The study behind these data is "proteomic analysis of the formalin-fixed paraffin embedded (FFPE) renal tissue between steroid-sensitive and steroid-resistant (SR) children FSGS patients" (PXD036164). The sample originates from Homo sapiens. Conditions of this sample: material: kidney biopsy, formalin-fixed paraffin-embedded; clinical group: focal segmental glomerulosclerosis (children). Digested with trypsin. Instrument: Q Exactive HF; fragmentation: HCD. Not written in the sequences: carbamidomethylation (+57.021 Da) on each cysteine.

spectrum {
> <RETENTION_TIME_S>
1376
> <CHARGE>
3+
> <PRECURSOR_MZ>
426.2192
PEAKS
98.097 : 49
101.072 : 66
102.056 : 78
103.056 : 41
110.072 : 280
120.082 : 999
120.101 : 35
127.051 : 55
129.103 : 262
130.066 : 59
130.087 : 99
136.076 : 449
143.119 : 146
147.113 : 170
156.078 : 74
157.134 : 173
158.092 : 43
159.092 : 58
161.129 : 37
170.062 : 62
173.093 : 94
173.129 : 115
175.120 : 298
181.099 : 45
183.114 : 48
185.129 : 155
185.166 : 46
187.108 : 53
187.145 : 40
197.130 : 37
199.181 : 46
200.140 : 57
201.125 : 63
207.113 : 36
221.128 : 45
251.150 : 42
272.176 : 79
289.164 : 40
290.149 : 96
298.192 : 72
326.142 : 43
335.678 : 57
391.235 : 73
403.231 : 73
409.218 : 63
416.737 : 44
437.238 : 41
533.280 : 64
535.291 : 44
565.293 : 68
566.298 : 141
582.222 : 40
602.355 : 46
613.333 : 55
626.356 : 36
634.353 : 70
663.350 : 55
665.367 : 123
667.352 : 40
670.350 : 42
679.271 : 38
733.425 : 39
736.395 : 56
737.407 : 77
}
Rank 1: unidentified
Observed mass: 1275.636 Da